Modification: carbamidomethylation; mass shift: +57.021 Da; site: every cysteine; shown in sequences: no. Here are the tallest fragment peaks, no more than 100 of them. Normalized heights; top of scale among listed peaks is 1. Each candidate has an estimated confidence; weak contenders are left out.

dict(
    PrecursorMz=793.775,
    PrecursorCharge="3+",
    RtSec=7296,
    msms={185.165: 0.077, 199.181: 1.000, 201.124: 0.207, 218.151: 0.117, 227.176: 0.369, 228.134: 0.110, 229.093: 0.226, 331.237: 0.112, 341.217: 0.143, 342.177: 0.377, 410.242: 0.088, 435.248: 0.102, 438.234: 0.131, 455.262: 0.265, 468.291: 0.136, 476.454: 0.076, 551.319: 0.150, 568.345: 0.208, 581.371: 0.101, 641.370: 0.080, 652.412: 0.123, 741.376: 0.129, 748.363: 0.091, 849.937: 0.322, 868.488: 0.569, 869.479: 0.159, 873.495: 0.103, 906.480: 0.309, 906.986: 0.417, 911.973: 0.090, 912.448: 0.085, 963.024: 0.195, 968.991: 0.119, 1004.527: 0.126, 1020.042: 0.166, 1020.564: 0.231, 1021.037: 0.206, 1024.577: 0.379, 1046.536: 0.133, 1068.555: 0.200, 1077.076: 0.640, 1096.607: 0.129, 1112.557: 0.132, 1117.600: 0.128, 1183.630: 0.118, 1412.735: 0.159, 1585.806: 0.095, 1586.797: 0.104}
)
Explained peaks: nothing assigned
Candidate: none found
Observed mass: 2378.303 Da

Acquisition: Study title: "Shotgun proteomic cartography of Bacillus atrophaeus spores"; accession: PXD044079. The sample is from Bacillus atrophaeus ATCC 9372. The digest was prepared with trypsin. Acquisition instrument: Q Exactive HF.